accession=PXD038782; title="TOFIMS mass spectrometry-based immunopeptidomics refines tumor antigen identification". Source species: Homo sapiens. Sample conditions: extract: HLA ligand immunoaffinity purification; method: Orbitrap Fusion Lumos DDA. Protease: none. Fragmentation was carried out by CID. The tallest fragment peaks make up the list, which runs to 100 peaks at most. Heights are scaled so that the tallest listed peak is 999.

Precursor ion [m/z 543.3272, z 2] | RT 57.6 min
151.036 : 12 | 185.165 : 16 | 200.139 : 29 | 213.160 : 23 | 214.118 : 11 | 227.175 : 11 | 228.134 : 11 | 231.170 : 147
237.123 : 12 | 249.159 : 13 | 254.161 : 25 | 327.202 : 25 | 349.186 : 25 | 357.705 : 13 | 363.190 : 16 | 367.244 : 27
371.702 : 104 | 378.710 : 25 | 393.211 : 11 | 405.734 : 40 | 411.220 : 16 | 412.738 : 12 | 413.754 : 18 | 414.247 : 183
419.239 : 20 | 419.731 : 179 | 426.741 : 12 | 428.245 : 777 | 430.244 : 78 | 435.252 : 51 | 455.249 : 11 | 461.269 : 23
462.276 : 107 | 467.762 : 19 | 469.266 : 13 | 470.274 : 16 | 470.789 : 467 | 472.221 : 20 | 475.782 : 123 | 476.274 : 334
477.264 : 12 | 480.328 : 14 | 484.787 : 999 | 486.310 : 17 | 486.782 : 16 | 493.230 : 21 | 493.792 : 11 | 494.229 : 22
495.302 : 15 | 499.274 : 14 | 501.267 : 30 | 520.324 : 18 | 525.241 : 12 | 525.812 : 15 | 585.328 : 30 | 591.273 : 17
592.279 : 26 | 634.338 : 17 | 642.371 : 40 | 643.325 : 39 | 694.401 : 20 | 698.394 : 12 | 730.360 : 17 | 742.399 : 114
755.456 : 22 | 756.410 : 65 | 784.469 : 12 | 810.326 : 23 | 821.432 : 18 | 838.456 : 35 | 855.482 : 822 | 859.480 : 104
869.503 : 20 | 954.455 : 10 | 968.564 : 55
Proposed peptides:
1. LPRQFNVIV, 0.99
Formula: C51H84N14O12
Theoretical neutral mass: 1084.6393 Da
Precursor error: +0.5 ppm
Share of listed intensity explained: 67%
Bonds covered: 7 of 8
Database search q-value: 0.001
Protein's organism: Homo sapiens
Order taken from the database: P2-R3
Identified fragments:
m/z 213.160: y2-H2O
m/z 214.118: int(NV)
m/z 231.170: y2
m/z 254.161: int(PR)
m/z 327.202: int(NVI)
m/z 367.244: b3
m/z 378.710: b6^2
m/z 419.239: b7-H2O^2
m/z 419.731: b7-NH3^2
m/z 428.245: b7^2
m/z 475.782: b8-H2O^2
m/z 476.274: b8-NH3^2
m/z 484.787: b8^2
m/z 486.782: y8^2
m/z 495.302: b4
m/z 642.371: b5
m/z 643.325: int(PRQFN)
m/z 742.399: int(PRQFNV)
m/z 756.410: b6
m/z 838.456: b7-NH3
m/z 855.482: b7
m/z 968.564: b8